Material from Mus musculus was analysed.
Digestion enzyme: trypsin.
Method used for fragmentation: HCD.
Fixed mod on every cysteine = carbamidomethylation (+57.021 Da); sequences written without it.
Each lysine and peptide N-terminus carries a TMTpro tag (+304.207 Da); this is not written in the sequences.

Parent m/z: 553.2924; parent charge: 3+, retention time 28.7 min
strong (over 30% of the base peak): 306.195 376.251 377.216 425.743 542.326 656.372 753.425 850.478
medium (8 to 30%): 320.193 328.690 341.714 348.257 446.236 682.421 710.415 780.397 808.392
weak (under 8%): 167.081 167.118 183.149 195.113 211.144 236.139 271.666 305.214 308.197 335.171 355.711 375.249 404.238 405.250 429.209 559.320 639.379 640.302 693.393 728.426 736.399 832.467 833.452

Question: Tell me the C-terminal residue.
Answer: It is arginine (R).

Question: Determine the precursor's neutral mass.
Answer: 1656.855 Da, where the mass equals 3 times (m/z − 1.00728).

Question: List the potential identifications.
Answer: {"APS[Phospho]PAPPPLPSSR": "99%"}

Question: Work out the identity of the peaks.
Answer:
* 377.216 = y7(2+)
* 850.478 = y8
* 542.326 = b3-H3PO4
* 376.251 = b1
* 656.372 = y6
* 753.425 = y7
* 425.743 = y8(2+)
* 446.236 = y4
* 710.415 = b5-H3PO4
* 808.392 = b5
* 328.690 = y6(2+)
* 780.397 = a5
* 348.257 = a1
* 640.302 = b3
* 183.149 = int PL-CO
* 195.113 = int PP
* 736.399 = y7-NH3
* 559.320 = y5
* 211.144 = int PL
* 167.118 = int PP-CO
* 429.209 = y4-NH3
* 833.452 = y8-NH3
* 639.379 = b4-H3PO4
* 405.250 = int PPPL
* 305.214 = whole tag
* 308.197 = int PPL
* 832.467 = y8-H2O

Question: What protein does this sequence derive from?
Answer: BAR/IMD domain-containing adapter protein 2-like 2 (Baiap2l2, Q80Y61), residues 457 to 469.

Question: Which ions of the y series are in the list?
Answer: y4, y5, y6, y7 and y8.

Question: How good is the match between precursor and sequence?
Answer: Taking 553.2926 as the calculated m/z, the error equals -0.4 ppm.

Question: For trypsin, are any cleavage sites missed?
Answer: None present.